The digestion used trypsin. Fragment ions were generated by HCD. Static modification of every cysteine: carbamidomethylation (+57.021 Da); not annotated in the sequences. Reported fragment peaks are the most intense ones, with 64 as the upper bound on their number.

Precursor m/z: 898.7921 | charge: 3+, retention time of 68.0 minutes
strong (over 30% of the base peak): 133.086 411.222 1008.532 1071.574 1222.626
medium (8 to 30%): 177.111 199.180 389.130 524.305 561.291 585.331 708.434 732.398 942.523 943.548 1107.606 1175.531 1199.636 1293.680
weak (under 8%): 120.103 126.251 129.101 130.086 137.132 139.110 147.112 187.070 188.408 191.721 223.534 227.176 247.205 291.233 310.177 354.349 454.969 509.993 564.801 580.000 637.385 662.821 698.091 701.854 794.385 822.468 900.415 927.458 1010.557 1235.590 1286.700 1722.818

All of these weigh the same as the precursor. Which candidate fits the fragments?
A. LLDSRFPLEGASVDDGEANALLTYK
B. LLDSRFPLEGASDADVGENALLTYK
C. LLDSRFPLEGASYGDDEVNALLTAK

Option B.

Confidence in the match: very high
Peak labels: 147.112 = y(1) | 310.177 = y(2) | 411.222 = y(3) | 524.305 = y(4) | 637.385 = y(5) | 708.434 = y(6) | 822.468 = y(7) | 1008.532 = y(9) | 1107.606 = y(10) | 1222.626 = y(11) | 1293.680 = y(12) | 227.176 = b(2) | 585.331 = b(5) | 732.398 = b(6) | 942.523 = b(8) | 1071.574 = b(9) | 564.801 = b(10)^2 | 1199.636 = b(11) | 794.385 = b(15)^2 | 129.101 = y(1)-H2O | 130.086 = y(1)-NH3 | 199.180 = a(2) | 187.070 = internal EG | 389.130 = internal SDAD